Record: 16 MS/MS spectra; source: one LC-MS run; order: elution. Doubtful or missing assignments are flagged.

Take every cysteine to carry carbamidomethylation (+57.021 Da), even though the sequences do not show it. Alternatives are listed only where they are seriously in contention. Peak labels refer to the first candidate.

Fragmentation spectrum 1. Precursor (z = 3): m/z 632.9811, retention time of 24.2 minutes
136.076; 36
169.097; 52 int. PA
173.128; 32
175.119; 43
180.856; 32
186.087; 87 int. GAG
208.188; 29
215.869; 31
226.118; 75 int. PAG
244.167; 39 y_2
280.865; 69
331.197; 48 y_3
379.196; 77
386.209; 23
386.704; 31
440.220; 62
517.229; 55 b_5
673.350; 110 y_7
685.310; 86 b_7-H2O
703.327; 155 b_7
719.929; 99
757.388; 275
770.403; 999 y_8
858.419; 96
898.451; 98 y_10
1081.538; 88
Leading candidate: TGDKDSVPAGAGAPAGVDSPK
Conf.: 0.90
Chemical formula: C79H129N23O31 | Monoisotopic mass: 1895.9225 Da | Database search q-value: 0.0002

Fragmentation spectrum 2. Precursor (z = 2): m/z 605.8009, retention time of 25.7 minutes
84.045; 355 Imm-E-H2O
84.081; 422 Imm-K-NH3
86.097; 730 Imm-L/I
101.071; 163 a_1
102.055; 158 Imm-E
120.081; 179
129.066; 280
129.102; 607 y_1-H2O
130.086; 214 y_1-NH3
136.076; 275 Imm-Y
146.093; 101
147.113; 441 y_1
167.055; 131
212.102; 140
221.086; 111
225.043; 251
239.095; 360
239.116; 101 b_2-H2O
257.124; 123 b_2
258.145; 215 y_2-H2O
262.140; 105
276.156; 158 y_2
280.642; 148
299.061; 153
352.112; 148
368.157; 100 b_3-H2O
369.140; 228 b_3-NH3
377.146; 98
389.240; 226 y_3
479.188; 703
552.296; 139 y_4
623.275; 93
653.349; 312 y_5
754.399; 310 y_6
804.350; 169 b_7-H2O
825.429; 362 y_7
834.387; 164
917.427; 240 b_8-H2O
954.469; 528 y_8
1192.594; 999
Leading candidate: QQEATTYLEK
Conf.: 0.99
Chemical formula: C52H83N13O20 | Monoisotopic mass: 1209.5877 Da | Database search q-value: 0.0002

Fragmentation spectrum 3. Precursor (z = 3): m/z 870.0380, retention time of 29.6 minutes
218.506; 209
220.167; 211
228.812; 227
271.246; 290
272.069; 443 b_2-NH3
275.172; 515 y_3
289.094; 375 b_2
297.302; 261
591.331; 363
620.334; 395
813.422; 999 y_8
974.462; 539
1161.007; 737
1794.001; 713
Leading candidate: QCYSCGDVGHIQTECPNQAQGAK
Conf.: 0.60

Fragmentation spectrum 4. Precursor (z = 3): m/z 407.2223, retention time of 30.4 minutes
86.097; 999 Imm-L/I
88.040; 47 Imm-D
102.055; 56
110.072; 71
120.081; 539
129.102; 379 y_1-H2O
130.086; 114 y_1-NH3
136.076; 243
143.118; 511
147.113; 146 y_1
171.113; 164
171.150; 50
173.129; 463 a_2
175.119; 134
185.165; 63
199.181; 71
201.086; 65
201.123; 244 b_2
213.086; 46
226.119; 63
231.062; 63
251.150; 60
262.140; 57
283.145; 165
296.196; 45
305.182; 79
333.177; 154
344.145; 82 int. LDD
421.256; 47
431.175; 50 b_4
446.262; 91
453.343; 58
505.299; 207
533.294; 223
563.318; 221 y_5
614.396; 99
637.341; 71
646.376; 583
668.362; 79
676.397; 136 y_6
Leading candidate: SLDDIISSNKK
Conf.: 0.99
Chemical formula: C51H90N14O20 | Monoisotopic mass: 1218.6456 Da | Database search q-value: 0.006

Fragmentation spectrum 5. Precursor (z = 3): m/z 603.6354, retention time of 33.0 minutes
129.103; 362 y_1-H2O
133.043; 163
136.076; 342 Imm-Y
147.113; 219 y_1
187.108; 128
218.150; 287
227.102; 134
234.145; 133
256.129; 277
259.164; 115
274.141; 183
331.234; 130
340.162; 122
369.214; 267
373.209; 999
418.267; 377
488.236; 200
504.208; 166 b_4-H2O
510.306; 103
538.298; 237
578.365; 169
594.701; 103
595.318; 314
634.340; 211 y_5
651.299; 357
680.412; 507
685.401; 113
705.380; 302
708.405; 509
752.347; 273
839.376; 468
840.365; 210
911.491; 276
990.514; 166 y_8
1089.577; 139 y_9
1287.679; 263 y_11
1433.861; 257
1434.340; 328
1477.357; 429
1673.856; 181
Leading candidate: QTYEPTVDQIEETKK
Conf.: 0.90
Chemical formula: C78H125N19O30 | Monoisotopic mass: 1807.8840 Da | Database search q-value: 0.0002

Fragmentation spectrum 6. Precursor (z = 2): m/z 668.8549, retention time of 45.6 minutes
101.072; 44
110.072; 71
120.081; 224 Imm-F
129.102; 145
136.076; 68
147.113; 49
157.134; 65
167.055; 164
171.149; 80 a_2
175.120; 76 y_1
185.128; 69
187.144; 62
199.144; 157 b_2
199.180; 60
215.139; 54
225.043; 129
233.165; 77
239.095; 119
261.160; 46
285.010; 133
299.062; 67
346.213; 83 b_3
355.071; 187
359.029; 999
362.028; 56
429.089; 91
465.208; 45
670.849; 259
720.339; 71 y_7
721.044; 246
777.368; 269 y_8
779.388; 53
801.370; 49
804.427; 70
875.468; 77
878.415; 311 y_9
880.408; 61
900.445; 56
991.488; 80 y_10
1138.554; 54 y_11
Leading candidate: VVFITGGAGSICR
Conf.: 0.99
Chemical formula: C58H97N17O17S | Monoisotopic mass: 1335.6969 Da | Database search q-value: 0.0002

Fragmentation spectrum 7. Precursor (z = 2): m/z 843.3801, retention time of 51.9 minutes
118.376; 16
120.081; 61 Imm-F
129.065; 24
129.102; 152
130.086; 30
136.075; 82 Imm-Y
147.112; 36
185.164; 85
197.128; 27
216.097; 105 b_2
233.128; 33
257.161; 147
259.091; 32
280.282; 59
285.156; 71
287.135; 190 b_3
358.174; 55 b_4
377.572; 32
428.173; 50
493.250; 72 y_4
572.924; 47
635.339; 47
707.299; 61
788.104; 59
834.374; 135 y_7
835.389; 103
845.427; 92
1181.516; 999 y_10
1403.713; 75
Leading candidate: SQAAFPYSPEDNFGR
Conf.: 0.90
Chemical formula: C75H104N20O25 | Monoisotopic mass: 1684.7481 Da | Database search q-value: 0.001

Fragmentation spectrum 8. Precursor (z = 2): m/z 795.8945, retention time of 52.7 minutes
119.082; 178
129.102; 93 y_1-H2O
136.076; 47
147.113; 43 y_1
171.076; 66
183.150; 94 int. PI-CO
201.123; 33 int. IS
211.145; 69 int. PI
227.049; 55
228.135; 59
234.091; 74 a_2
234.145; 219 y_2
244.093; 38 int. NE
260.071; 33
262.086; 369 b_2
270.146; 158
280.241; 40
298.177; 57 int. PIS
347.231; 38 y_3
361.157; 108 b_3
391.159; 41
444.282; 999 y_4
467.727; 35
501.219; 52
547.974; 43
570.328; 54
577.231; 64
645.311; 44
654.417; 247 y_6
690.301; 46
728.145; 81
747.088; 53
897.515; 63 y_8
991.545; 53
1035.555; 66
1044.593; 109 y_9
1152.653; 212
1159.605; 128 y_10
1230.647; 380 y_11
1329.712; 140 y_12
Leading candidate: TCVADFNEPIPISK
Conf.: 0.99
Chemical formula: C70H111N17O23S | Monoisotopic mass: 1589.7759 Da | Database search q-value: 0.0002

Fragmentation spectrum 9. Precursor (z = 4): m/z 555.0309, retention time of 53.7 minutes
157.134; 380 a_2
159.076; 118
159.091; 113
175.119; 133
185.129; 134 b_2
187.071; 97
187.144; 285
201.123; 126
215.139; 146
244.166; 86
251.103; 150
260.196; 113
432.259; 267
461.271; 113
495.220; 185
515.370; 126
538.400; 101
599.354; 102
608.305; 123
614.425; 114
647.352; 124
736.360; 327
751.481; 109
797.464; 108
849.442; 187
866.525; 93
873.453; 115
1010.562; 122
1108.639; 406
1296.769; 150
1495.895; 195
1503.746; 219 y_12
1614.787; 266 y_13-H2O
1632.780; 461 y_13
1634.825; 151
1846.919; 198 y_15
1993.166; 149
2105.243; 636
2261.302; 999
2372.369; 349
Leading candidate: ALGETIEEEYKDNLHQLSK
Conf.: 0.90
Chemical formula: C96H153N25O35 | Monoisotopic mass: 2216.0961 Da | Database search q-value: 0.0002

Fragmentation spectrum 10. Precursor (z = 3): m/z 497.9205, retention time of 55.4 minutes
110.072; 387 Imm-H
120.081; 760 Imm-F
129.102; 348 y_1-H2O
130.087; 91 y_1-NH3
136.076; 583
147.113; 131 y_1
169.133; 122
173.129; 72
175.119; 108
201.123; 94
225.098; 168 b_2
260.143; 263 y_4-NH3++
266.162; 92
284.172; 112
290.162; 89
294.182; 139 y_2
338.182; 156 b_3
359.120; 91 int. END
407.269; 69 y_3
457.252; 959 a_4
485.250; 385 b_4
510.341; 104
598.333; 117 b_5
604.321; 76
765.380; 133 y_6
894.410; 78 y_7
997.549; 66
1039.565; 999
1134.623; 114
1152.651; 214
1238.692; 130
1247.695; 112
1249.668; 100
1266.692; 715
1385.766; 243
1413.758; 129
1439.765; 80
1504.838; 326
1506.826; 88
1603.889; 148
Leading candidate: HSLFIENDELFK
Conf.: 0.99
Chemical formula: C69H102N16O21 | Monoisotopic mass: 1490.7405 Da | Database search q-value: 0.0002

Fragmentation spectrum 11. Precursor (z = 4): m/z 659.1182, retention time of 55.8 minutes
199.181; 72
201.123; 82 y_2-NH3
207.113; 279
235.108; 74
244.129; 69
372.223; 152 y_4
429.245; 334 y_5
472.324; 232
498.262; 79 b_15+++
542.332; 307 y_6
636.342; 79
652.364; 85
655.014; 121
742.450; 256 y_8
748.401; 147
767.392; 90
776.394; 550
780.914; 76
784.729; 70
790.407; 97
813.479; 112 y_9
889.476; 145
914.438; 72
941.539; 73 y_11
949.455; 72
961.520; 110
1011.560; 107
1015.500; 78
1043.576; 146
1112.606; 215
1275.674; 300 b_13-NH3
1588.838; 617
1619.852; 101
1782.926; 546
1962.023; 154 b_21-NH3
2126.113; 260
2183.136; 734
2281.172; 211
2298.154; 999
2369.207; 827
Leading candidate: AAPETAVKPAKDLAEVTGAASLIGPGAK
Conf.: 0.90
Chemical formula: C116H197N31O38 | Monoisotopic mass: 2632.4436 Da | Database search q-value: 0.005
Probably co-isolated: LREETFIANEGVYTGQFIYAGKK/4 at m/z 659.34, with 776.39 b_6, 889.48 b_7, 1011.56 y_9, 1112.61 y_10

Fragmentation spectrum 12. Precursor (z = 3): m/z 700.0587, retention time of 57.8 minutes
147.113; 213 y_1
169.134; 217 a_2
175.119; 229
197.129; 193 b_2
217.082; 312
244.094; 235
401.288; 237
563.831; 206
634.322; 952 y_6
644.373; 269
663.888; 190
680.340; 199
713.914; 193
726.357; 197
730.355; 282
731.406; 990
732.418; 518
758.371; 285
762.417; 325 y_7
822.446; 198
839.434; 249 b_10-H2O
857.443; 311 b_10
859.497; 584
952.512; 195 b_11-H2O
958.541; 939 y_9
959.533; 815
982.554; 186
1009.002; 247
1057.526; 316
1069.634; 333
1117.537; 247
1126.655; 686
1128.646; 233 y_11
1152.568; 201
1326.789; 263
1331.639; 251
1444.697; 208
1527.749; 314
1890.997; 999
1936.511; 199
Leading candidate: VPSSGASSALIGIPVKPADFGK
Conf.: 0.90
Chemical formula: C95H156N24O29 | Monoisotopic mass: 2097.1470 Da | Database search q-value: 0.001

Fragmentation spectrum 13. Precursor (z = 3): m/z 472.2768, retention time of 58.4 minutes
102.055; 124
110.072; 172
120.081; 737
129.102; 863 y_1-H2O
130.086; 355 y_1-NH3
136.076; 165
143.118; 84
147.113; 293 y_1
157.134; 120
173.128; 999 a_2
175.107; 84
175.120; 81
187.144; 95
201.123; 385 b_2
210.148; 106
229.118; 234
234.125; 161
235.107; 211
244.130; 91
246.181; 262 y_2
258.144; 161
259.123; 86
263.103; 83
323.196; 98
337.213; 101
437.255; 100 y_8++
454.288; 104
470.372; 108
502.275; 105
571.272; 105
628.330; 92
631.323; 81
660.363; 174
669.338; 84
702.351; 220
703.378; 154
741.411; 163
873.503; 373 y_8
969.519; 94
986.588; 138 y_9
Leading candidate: SLIDIGLDKVDVK
Conf.: 0.90
Chemical formula: C63H111N15O21 | Monoisotopic mass: 1413.8079 Da | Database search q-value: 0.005

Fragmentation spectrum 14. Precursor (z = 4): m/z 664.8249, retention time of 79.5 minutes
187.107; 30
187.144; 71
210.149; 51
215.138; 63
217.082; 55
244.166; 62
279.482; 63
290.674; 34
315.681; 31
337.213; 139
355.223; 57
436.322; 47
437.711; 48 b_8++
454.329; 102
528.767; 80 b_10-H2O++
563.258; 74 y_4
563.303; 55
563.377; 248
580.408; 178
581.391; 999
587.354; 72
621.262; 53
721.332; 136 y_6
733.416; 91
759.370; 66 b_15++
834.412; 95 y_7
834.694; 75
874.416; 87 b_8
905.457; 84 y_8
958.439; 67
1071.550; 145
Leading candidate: GHSHIVQDVTISADGAYALSASWDR
Conf.: 0.90
Chemical formula: C115H174N34O39 | Monoisotopic mass: 2655.2677 Da | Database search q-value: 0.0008

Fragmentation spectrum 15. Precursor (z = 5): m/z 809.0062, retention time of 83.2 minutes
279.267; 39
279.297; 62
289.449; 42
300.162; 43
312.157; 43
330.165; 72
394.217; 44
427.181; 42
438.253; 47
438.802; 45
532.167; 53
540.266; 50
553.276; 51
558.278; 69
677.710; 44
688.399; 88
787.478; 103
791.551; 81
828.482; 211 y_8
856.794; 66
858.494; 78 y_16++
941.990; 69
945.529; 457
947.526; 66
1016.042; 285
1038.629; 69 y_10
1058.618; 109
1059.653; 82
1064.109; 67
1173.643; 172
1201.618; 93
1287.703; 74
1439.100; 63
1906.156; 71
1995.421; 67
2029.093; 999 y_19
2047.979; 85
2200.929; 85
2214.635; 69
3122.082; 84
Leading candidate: WSPEDAIEEQVTAWEGAIPDTFGHHAKPIPGSVELVK
Conf.: 0.60
Probably co-isolated: LDTIDISAVIAESIR/2 at m/z 808.45, with 330.17 b_3, 558.28 b_5, 688.40 y_6, 1058.62 y_10, 1173.64 y_11

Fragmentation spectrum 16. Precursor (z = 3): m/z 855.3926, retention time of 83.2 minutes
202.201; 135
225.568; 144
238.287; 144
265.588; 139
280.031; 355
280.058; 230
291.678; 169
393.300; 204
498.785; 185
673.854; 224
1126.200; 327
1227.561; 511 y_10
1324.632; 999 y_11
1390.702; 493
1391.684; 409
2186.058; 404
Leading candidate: SILYCGICSWPPEFCEFGITK
Conf.: 0.60

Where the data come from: This one is from Candida albicans. Sample details: strain: T0; genotype: wild type; material: cells; medium: YPD; time: exponential phase (OD 1.0-1.5). The digestion used trypsin. The instrument in this experiment was Q Exactive.